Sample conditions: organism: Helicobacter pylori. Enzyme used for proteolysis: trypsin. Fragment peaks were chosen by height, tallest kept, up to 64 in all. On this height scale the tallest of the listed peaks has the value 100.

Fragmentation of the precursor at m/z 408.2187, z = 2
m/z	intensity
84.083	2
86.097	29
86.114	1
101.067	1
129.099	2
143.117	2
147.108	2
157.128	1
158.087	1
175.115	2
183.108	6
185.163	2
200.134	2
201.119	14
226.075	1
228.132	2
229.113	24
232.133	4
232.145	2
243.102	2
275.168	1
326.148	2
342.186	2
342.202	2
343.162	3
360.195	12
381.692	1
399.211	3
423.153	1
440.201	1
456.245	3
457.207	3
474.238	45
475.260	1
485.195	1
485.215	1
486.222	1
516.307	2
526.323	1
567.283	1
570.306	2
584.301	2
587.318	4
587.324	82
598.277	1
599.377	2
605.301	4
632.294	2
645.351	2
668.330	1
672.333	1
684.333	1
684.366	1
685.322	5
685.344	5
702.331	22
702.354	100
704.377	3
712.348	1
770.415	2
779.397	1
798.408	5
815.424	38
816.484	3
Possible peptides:
1. IDINQGR [99%]
Modifications: none | Calculated mass: 814.4297 Da | Share of listed intensity explained: 67% | Precursor neutral mass: 814.423 Da
Annotation:
702.354  y6+
587.324  y5+
474.238  y4+
86.097  imm(L/I)
229.113  y4-NH3++
360.195  y3+
685.322  y6-NH3+
457.207  y4-NH3+
399.211  prec-H2O++
343.162  y6-NH3++
456.245  b4+
228.132  int. IN
232.145  y2+
570.306  y5-NH3+
342.202  b3+
342.186  y3-H2O+
584.301  b5+
684.333  y6-H2O+
567.283  b5-NH3+